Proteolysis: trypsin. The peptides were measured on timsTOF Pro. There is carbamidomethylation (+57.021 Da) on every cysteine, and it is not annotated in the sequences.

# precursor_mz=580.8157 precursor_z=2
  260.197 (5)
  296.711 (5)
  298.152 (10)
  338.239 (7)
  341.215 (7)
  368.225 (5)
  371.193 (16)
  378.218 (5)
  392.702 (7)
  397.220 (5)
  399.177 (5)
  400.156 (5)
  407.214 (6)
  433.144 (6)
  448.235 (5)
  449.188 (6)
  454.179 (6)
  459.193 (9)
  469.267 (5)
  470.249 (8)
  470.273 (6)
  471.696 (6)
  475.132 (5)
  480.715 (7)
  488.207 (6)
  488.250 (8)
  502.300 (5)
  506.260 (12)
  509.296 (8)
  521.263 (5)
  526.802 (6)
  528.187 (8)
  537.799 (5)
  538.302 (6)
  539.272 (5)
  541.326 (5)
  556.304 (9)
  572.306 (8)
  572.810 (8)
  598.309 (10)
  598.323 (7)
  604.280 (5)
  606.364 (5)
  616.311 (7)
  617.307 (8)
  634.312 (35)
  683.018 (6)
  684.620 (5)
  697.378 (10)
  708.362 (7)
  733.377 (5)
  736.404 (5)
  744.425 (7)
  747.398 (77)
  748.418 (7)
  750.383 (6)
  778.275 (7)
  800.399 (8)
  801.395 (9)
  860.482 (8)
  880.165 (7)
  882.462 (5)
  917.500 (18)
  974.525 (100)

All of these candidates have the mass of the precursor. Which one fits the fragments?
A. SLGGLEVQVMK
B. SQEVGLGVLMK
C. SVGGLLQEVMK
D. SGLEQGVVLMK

SVGGLLQEVMK, option C.

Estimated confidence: 99%
Peak labels:
mz,ion
341.215,int GGLL
488.250,y4-H2O
506.260,y4
509.296,b6-H2O
572.306,precursor-NH3²⁺
572.810,precursor-NH3²⁺ isotope
616.311,y5-H2O
634.312,y5
747.398,y6
860.482,y7
917.500,y8
974.525,y9